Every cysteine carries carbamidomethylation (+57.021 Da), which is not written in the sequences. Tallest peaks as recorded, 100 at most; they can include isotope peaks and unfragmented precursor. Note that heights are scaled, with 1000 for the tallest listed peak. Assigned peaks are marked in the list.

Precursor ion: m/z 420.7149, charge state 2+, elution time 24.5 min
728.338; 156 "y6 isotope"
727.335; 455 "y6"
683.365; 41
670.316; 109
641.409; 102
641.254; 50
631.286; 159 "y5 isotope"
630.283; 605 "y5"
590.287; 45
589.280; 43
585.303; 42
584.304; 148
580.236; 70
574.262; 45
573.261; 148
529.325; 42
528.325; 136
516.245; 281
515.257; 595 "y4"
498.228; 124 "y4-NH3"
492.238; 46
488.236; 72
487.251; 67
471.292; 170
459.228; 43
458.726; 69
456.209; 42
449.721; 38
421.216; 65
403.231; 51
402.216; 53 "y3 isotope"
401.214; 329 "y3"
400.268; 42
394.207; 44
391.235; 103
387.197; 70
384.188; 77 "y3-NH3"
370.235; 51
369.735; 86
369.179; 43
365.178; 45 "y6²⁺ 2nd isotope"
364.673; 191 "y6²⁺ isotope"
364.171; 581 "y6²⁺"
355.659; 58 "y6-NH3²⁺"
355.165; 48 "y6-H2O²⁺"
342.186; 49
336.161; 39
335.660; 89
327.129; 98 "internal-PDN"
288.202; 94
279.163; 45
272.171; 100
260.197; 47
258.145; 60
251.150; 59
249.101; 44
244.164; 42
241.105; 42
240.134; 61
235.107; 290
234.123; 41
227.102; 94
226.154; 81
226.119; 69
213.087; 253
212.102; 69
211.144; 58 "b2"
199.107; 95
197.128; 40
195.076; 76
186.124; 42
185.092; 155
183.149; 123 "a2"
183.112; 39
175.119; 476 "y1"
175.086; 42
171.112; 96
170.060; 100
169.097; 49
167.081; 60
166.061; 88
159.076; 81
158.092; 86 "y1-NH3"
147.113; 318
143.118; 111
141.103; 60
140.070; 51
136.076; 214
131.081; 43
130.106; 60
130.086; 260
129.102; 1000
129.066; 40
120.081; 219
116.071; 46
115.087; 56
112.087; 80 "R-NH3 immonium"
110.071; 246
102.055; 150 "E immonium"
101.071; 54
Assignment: LPDNPER - secure, 99%
Calculated monoisotopic mass: 839.4137 Da; Mass error: +1.8 ppm; Share of listed intensity explained: 37%; Bonds covered: 5 of 6; Neutral mass: 839.415 Da

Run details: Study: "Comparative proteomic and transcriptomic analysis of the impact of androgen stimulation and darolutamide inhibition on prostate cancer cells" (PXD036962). This sample is of Homo sapiens origin. Experimental condition: strain: VCaP; material: prostate cancer cell line. The protein sample was treated with trypsin for digestion. Acquisition: HCD on Q Exactive Plus.